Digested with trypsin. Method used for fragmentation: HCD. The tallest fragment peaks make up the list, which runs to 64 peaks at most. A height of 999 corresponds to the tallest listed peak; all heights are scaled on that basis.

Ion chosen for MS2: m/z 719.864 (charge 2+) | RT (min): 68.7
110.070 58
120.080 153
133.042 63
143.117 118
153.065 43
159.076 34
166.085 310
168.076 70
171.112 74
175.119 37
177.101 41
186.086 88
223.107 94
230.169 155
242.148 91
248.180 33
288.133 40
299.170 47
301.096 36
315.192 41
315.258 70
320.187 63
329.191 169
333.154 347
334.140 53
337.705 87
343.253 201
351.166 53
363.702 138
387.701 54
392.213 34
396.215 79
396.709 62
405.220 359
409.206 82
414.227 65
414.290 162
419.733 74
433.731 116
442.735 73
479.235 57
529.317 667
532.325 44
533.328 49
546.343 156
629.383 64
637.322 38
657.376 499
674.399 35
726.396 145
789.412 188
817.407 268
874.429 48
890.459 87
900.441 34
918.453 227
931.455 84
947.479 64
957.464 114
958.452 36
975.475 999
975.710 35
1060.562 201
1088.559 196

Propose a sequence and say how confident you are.
[+229.1629]-LADQC[+57.0215]TGLQGF - 99%

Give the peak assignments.
Imm-F = 120.08, Imm-C(cam) = 133.04, internal-GL-CO = 143.12, internal-TG = 159.08, y1 = 166.09, internal-GL = 171.11, internal-QG = 186.09, y2 = 223.11, whole tag = 230.17, internal-LQ = 242.15, internal-GLQ = 299.17, a1 = 315.26, y3-H2O = 333.15, y3-NH3 = 334.14, b1 = 343.25, y3 = 351.17, b2 = 414.29, b3 = 529.32, a4 = 629.38, b4 = 657.38, a5 = 789.41, b5 = 817.41, a6 = 890.46, b6-H2O = 900.44, b6 = 918.45, a7 = 947.48, b7-H2O = 957.46, b7-NH3 = 958.45, b7 = 975.48, a8 = 1060.56, b8 = 1088.56

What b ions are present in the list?
b1, b2, b3, b4, b5, b6, b7 and b8.

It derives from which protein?
Tubulin alpha-1A chain (TUBA1A, Q71U36, Homo sapiens), residues 125 to 135; it is shared, with other genes numbering 5.

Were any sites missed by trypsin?
It has none.